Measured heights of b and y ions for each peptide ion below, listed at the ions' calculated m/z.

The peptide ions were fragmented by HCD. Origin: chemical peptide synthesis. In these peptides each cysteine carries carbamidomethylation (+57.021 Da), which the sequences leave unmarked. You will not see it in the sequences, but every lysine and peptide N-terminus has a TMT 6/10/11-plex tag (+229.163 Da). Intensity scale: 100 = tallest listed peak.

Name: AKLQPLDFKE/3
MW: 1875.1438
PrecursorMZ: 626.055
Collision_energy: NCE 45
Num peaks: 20
148.060 2 y1
301.207 33 b1
329.736 60 b2^2
386.278 56 b3^2
450.308 100 b4^2
498.834 6 b5^2
505.318 37 y2
555.376 5 b6^2
612.889 32 b7^2
652.387 59 y3
658.465 29 b2
686.424 3 b8^2
767.414 23 y4
771.549 11 b3
880.498 10 y5
899.608 15 b4
977.551 31 y6
1105.609 1 y7
1218.693 2 y8
1224.772 3 b7

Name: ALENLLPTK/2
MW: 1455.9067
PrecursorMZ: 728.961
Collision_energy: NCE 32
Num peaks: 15
301.207 18 b1
376.276 13 y1
414.291 13 b2
477.323 3 y2
543.334 20 b3
574.376 100 y3
657.377 24 b4
687.460 24 y4
770.461 43 b5
800.544 7 y5
883.545 58 b6
914.587 12 y6
1043.630 9 y7
1081.646 3 b8
1156.714 8 y8

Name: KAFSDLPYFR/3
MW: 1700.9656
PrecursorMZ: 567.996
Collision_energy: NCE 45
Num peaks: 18
175.119 29 y1
294.218 8 b1^2
322.187 5 y2
329.736 6 b2^2
403.270 5 b3^2
446.786 4 b4^2
485.251 3 y3
504.300 100 b5^2
560.842 9 b6^2
582.303 15 y4
609.368 2 b7^2
658.465 1 b2
695.388 35 y5
810.414 2 y6
897.446 2 y7
1007.593 7 b5
1044.515 2 y8
1115.552 4 y9

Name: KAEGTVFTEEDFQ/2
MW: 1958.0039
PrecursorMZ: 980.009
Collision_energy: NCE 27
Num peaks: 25
147.076 10 y1
294.145 11 y2
409.172 1 y3
522.826 10 b6^2
538.214 2 y4
587.428 5 b1
596.361 10 b7^2
646.884 10 b8^2
658.465 2 b2
667.257 1 y5
711.406 17 b9^2
768.305 2 y6
775.927 19 b10^2
787.508 4 b3
833.440 100 b11^2
844.529 2 b4
906.975 29 b12^2
915.373 2 y7
945.577 4 b5
1044.645 10 b6
1191.714 5 b7
1292.761 3 b8
1421.804 2 b9
1550.847 2 b10
1665.874 2 b11

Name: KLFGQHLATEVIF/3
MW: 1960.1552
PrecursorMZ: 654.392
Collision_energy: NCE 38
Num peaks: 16
166.086 10 y1
279.170 7 y2
294.218 1 b1^2
350.760 1 b2^2
424.294 2 b3^2
452.805 3 b4^2
516.834 69 b5^2
585.363 100 b6^2
587.428 2 b1
641.905 27 b7^2
677.424 18 b8^2
700.512 1 b2
727.948 5 b9^2
792.469 11 b10^2
904.602 1 b4
1032.661 6 b5

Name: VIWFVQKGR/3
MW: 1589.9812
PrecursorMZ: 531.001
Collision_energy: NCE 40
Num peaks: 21
175.119 39 y1
232.140 13 y2
295.203 4 y3^2
329.239 90 b1
359.232 5 y4^2
408.766 8 y5^2
442.323 100 b2
482.301 12 y6^2
575.340 32 y7^2
589.398 8 y3
628.402 81 b3
631.882 45 y8^2
680.431 5 b7^2
708.942 13 b8^2
775.470 50 b4
816.525 20 y5
874.539 13 b5
963.594 29 y6
1002.597 5 b6
1149.673 26 y7
1262.757 12 y8

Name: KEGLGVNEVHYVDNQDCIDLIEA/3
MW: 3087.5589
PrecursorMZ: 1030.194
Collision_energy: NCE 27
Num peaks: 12
219.098 40 y2
332.182 40 y3
643.379 40 b8^2
692.914 80 b9^2
761.443 100 b10^2
842.975 60 b11^2
892.509 80 b12^2
950.022 60 b13^2
1071.073 20 b15^2
1128.587 40 b16^2
1322.657 60 b19^2
1379.200 40 b20^2